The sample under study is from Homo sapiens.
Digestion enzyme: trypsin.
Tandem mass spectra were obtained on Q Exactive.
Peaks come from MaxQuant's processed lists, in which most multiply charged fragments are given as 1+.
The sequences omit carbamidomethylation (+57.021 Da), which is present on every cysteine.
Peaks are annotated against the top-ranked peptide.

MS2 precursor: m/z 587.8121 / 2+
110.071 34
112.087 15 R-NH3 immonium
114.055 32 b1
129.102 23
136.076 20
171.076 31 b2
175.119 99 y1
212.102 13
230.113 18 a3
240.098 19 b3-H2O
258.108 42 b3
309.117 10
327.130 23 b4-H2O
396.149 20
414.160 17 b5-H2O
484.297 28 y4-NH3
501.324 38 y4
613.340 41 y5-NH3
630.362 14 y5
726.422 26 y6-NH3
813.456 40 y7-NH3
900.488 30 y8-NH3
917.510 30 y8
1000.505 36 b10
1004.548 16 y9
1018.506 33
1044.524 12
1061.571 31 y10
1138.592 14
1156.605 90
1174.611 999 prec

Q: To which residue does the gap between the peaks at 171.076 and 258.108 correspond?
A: The residue mass of serine (S) is 87.032, which matches the gap of 87.032.

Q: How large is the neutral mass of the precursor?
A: 1173.610 Da, i.e. (m/z − 1.00728) × 2.

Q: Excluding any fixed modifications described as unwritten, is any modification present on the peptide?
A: Yes, the peptide is modified: acetylation on the N-terminus.

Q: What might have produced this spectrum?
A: (+42.01)-AGSSSLEAVRR
Estimated confidence: near certain

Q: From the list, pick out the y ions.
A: y1, y4, y5, y8, y9 and y10.